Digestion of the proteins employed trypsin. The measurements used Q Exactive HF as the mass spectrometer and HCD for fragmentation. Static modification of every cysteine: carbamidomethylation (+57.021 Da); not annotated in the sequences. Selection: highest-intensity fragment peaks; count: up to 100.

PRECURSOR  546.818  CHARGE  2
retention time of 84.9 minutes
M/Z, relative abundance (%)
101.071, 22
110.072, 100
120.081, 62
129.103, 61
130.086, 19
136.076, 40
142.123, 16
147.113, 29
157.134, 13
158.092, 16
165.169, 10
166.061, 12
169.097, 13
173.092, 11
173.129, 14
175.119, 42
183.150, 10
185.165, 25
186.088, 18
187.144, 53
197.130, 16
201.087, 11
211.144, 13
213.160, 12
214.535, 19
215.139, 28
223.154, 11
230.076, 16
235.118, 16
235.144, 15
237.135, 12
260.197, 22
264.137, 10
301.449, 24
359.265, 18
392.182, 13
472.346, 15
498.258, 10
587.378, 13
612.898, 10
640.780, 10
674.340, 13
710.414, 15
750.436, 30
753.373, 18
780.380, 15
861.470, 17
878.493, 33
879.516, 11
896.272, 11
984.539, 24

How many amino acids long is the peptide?
9 residues in total.

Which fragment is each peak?
147.113,y(1)
260.197,y(2)
359.265,y(3)
472.346,y(4)
587.378,y(5)
750.436,y(6)
878.493,y(7)
215.139,b(2)
129.103,y(1)-H2O
130.086,y(1)-NH3
861.470,y(7)-NH3
197.130,b(2)-H2O
187.144,a(2)
392.182,internal-YDI
101.071,Imm-Q
136.076,Imm-Y

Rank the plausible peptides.
LTQYDIVIK [near certain, 99%]

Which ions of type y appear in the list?
y1, y2, y3, y4, y5, y6 and y7.

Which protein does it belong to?
Inter-alpha-trypsin inhibitor heavy chain H1 (ITIH1, Q29052), residues 164 to 172 (not unique: other genes encoding it, 19).

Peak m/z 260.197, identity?
What appears at m/z 260.197 is y(2), namely the last 2 residues (IK), charge 1+.

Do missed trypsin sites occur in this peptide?
Zero missed sites.